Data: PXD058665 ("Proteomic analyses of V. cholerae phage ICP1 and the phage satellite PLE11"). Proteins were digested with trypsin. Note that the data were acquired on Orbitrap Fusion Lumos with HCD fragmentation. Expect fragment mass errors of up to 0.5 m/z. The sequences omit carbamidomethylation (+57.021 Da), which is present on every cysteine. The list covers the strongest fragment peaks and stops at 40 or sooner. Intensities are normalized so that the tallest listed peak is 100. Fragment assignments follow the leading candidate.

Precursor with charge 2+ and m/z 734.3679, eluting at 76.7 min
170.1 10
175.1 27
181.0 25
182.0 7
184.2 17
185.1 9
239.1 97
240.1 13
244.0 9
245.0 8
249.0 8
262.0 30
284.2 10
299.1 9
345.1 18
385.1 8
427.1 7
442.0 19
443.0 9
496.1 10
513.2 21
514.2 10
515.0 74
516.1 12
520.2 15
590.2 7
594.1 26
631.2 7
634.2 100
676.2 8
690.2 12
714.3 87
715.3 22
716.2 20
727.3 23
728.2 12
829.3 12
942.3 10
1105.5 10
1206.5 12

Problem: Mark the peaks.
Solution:
ion	m/z
y1	175.1
y6	714.3
y7	829.3
y8	942.3
y9	1105.5
y10	1206.5
b2	262.0
y3-H2O	385.1
b2-H2O	244.0
b3-H2O	345.1
y6 13C	715.3

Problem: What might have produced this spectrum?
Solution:
- NM(+15.99)TYIDPLTLDR - very strong, 99%

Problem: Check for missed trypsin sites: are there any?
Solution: None were missed.

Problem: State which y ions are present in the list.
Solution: y1, y6, y7, y8, y9 and y10.